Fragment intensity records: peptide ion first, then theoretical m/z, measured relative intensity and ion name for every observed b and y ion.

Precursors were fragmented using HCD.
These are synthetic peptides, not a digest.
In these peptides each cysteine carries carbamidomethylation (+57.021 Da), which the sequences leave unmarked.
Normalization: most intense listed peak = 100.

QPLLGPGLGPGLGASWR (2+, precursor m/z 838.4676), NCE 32
    175.119  10.17 <y1>
    226.119  6.73 <b2>
    339.203  23.83 <b3>
    361.198  5.64 <y2>
    422.227  3.67 <y8^2>
    448.230  7.99 <y3>
    450.738  2.17 <y9^2>
    452.287  5.62 <b4>
    507.280  0.96 <y10^2>
    509.308  4.36 <b5>
    519.267  4.61 <y4>
    576.289  22.77 <y5>
    584.317  37.96 <y12^2>
    606.361  0.56 <b6>
    612.828  16.91 <y13^2>
    663.382  0.77 <b7>
    669.370  3.09 <y14^2>
    689.373  4.49 <y6>
    725.912  1.10 <y15^2>
    746.394  5.08 <y7>
    774.438  3.86 <y16^2>
    776.466  2.01 <b8>
    833.488  0.84 <b9>
    843.447  50.15 <y8>
    900.469  98.39 <y9>
    987.562  0.61 <b11>
    1013.553  14.70 <y10>
    1070.574  13.07 <y11>
    1167.627  75.34 <y12>
    1224.648  100.00 <y13>
    1337.732  26.95 <y14>
    1450.817  20.03 <y15>
    1501.816  0.84 <b16>
    1547.869  0.47 <y16>

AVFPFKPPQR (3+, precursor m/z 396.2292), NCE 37
    171.113  10.24 <b2>
    175.119  10.59 <y1>
    200.619  0.40 <y3^2>
    249.145  8.16 <y4^2>
    303.178  2.24 <y2>
    313.193  3.34 <y5^2>
    386.727  1.36 <y6^2>
    400.230  13.95 <y3>
    435.253  2.61 <y7^2>
    497.283  100.00 <y4>
    625.378  24.61 <y5>
    772.446  22.25 <y6>
    869.499  3.95 <y7>

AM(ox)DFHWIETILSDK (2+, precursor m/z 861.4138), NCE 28
    147.113  32.10 <y1>
    219.080  10.26 <b2>
    262.140  36.72 <y2>
    334.107  30.52 <b3>
    349.172  89.21 <y3>
    462.256  57.52 <y4>
    481.175  11.59 <b4>
    523.724  2.60 <b8^2>
    574.247  14.49 <b9^2>
    575.340  16.09 <y5>
    618.234  47.88 <b5>
    621.330  36.67 <y10^2>
    630.790  5.31 <b10^2>
    676.388  28.86 <y6>
    687.332  2.31 <b11^2>
    694.864  39.38 <y11^2>
    730.848  2.27 <b12^2>
    752.378  35.38 <y12^2>
    788.361  1.93 <b13^2>
    804.313  35.08 <b6>
    805.430  33.89 <y7>
    825.895  14.26 <y13^2>
    917.397  24.30 <b7>
    918.514  63.13 <y8>
    1046.440  19.65 <b8>
    1104.594  100.00 <y9>
    1147.488  20.83 <b9>
    1241.652  54.00 <y10>
    1260.572  23.83 <b10>
    1373.656  27.69 <b11>
    1388.721  6.42 <y11>
    1460.688  6.14 <b12>
    1503.748  14.60 <y12>
    1575.715  14.76 <b13>

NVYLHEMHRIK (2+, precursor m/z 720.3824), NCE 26
    147.113  10.18 <y1>
    214.119  16.02 <b2>
    377.182  60.69 <b3>
    416.298  16.20 <y3>
    532.295  15.98 <y8^2>
    553.357  10.82 <y4>
    613.827  100.00 <y9^2>
    647.330  79.39 <b10^2>
    684.397  15.38 <y5>
    756.367  15.59 <b6>
    813.440  22.40 <y6>
    950.499  58.98 <y7>
    1063.583  15.17 <y8>

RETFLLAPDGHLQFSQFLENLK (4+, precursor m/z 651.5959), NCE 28
    147.113  2.76 <y1>
    374.240  3.50 <y3>
    382.221  2.03 <y6^2>
    416.240  6.65 <b7^2>
    503.282  8.43 <y4>
    563.301  1.51 <y9^2>
    591.637  17.54 <y15^3>
    616.366  13.67 <y5>
    647.351  3.28 <b5>
    653.011  4.30 <y17^3>
    739.891  5.03 <b13^2>
    752.401  2.25 <y12^2>
    763.435  16.72 <y6>
    780.912  5.37 <y13^2>
    813.425  5.46 <b14^2>
    831.472  27.81 <b7>
    838.426  3.47 <y14^2>
    856.941  11.13 <b15^2>
    886.952  100.00 <y15^2>
    891.493  4.78 <y7>
    920.971  5.12 <b16^2>
    922.471  2.25 <y16^2>
    994.505  2.66 <b17^2>
    1125.594  2.20 <y9>
    1253.652  2.41 <y10>
    1366.737  2.17 <y11>

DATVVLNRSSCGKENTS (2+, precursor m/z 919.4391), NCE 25
    288.119  58.98 <b3>
    387.187  67.09 <b4>
    450.183  15.01 <y4>
    486.256  52.15 <b5>
    578.278  10.42 <y5>
    635.299  37.21 <y6>
    676.815  16.06 <y12^2>
    726.349  36.77 <y13^2>
    759.372  100.00 <b14^2>
    775.883  20.91 <y14^2>
    795.330  16.66 <y7>
    816.394  84.67 <b15^2>
    826.407  41.24 <y15^2>
    861.926  85.60 <y16^2>
    866.918  97.90 <b16^2>
    869.484  36.01 <b8>
    882.362  16.10 <y8>
    956.516  22.51 <b9>
    969.394  15.83 <y9>
    1043.548  22.80 <b10>
    1125.495  17.07 <y10>
    1203.579  18.46 <b11>
    1239.538  22.96 <y11>
    1260.600  21.41 <b12>
    1352.622  18.62 <y12>
    1388.695  16.98 <b13>
    1451.691  18.27 <y13>

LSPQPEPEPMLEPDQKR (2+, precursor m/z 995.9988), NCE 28
    175.119  2.96 <y1>
    426.235  14.12 <b4>
    431.272  8.72 <y3>
    557.290  3.76 <y9^2>
    643.352  13.61 <y5>
    652.330  8.40 <b6>
    670.337  11.91 <y11^2>
    772.395  3.78 <y6>
    783.385  54.30 <y13^2>
    878.425  9.78 <b8>
    895.941  100.00 <y15^2>
    939.457  9.68 <y16^2>
    1113.572  14.69 <y9>
    1339.667  21.70 <y11>
    1565.763  19.24 <y13>

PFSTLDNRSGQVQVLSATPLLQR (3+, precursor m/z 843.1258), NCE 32
    175.119  10.62 <y1>
    245.128  38.06 <b2>
    303.178  4.17 <y2>
    332.160  18.49 <b3>
    416.262  4.86 <y3>
    433.208  8.38 <b4>
    602.291  31.30 <b11^2>
    626.398  61.33 <y5>
    651.826  17.80 <b12^2>
    661.319  8.84 <b6>
    715.855  74.07 <b13^2>
    727.446  28.08 <y6>
    765.389  29.10 <b14^2>
    798.483  38.72 <y7>
    885.515  100.00 <y8>
    931.463  7.71 <b8>
    934.029  25.46 <y17^2>
    991.543  28.54 <y18^2>
    998.599  89.79 <y9>
    1048.085  11.57 <y19^2>
    1075.517  5.38 <b10>
    1097.668  40.01 <y10>
    1098.608  40.94 <y20^2>
    1142.124  91.26 <y21^2>
    1203.575  17.92 <b11>
    1215.659  25.20 <y22^2>
    1225.726  11.32 <y11>
    1302.644  21.40 <b12>
    1324.795  4.57 <y12>
    1430.702  7.12 <b13>
    1529.771  6.67 <b14>

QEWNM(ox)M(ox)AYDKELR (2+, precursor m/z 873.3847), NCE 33
    175.119  48.63 <y1>
    258.108  46.78 <b2>
    288.203  80.47 <y2>
    417.246  35.28 <y3>
    444.188  10.34 <b3>
    545.341  100.00 <y4>
    660.367  38.21 <y5>
    744.834  18.23 <y11^2>
    823.431  76.42 <y6>
    894.468  66.06 <y7>
    1041.503  17.82 <y8>

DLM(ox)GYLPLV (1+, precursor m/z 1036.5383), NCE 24
    328.223  35.69 <y3>
    376.154  6.29 <b3>
    433.175  7.02 <b4>
    441.307  30.25 <y4>
    596.238  64.84 <b5>
    709.323  100.00 <b6>
    919.459  3.45 <b8>

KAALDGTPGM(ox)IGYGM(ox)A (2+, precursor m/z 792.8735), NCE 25
    200.139  2.13 <b2>
    237.090  41.21 <y2>
    271.176  6.74 <b3>
    294.112  70.80 <y3>
    384.261  11.98 <b4>
    457.175  23.88 <y4>
    479.737  5.01 <b10^2>
    499.287  17.87 <b5>
    514.197  40.70 <y5>
    536.279  4.40 <b11^2>
    556.309  6.17 <b6>
    564.790  12.68 <b12^2>
    627.281  24.68 <y6>
    646.321  6.18 <b13^2>
    657.357  100.00 <b7>
    674.832  29.08 <b14^2>
    748.350  20.52 <b15^2>
    754.409  3.18 <b8>
    774.316  3.30 <y7>
    811.431  5.75 <b9>
    831.338  3.41 <y8>
    928.390  86.38 <y9>
    958.466  26.83 <b10>
    1029.438  1.84 <y10>
    1071.550  45.14 <b11>
    1086.459  4.91 <y11>
    1128.572  19.93 <b12>
    1291.635  24.13 <b13>
    1348.657  7.64 <b14>

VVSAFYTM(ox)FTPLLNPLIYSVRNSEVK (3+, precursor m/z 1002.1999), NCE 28
    147.113  3.03 <y1>
    199.144  19.98 <b2>
    246.181  9.11 <y2>
    286.176  11.71 <b3>
    357.213  16.06 <b4>
    504.282  20.51 <b5>
    541.285  3.45 <y9^2>
    576.299  1.58 <y5>
    597.828  1.42 <y10^2>
    667.345  9.86 <b6>
    702.896  9.60 <y12^2>
    732.400  3.35 <y6>
    759.917  11.13 <y13^2>
    768.393  4.35 <b7>
    816.459  5.96 <y14^2>
    831.468  3.47 <y7>
    873.001  2.13 <y15^2>
    915.428  6.32 <b8>
    918.500  6.94 <y8>
    921.528  100.00 <y16^2>
    972.052  66.65 <y17^2>
    1045.586  55.32 <y18^2>
    1062.496  2.64 <b9>
    1081.564  10.27 <y9>
    1119.104  43.29 <y19^2>
    1163.544  5.18 <b10>
    1169.627  68.41 <y20^2>
    1194.648  4.32 <y10>
    1251.159  46.97 <y21^2>
    1315.688  2.50 <b23^2>
    1324.693  23.29 <y22^2>
    1360.212  4.08 <y23^2>
    1404.785  34.13 <y12>
    1518.828  8.01 <y13>
    1631.911  2.59 <y14>
    1842.048  5.29 <y16>

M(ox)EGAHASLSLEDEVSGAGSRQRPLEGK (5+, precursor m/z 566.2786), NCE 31
    147.113  6.62 <y1>
    204.134  8.50 <y2>
    271.605  2.35 <b5^2>
    277.085  2.76 <b2>
    307.124  1.89 <b6^2>
    350.640  4.68 <b7^2>
    407.182  2.94 <b8^2>
    448.244  15.99 <y13^3>
    450.698  6.11 <b9^2>
    481.267  11.98 <y14^3>
    507.240  2.67 <b10^2>
    524.281  4.93 <y15^3>
    542.203  2.53 <b5>
    562.624  11.06 <y16^3>
    564.318  4.94 <y10^2>
    571.761  3.56 <b11^2>
    599.836  2.99 <y11^2>
    605.638  5.72 <y17^3>
    613.240  1.69 <b6>
    628.347  26.88 <y12^2>
    629.274  3.78 <b12^2>
    643.333  5.43 <y18^3>
    671.863  100.00 <y13^2>
    693.796  2.78 <b13^2>
    700.272  3.05 <b7>
    721.397  31.49 <y14^2>
    785.918  11.38 <y15^2>
    813.356  4.86 <b8>
    843.432  17.02 <y16^2>
    900.388  9.68 <b9>
    907.953  14.75 <y17^2>
    964.495  2.34 <y18^2>
    1008.011  3.07 <y19^2>
    1013.472  2.97 <b10>

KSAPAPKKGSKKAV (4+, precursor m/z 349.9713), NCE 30
    118.086  16.10 <y1>
    189.123  11.27 <y2>
    216.134  4.44 <b2>
    287.171  37.38 <b3>
    314.875  21.24 <y9^3>
    317.218  9.04 <y3>
    359.235  6.46 <y7^2>
    370.905  51.93 <y11^3>
    384.224  15.99 <b4>
    403.587  4.09 <b12^3>
    423.282  22.22 <y8^2>
    433.266  11.09 <b9^2>
    455.261  7.61 <b5>
    471.808  100.00 <y9^2>
    507.327  28.08 <y10^2>
    532.345  4.68 <y5>
    540.830  5.33 <b11^2>
    555.853  42.04 <y11^2>
    589.367  15.25 <y6>
    717.462  26.18 <y7>
    942.609  7.83 <y9>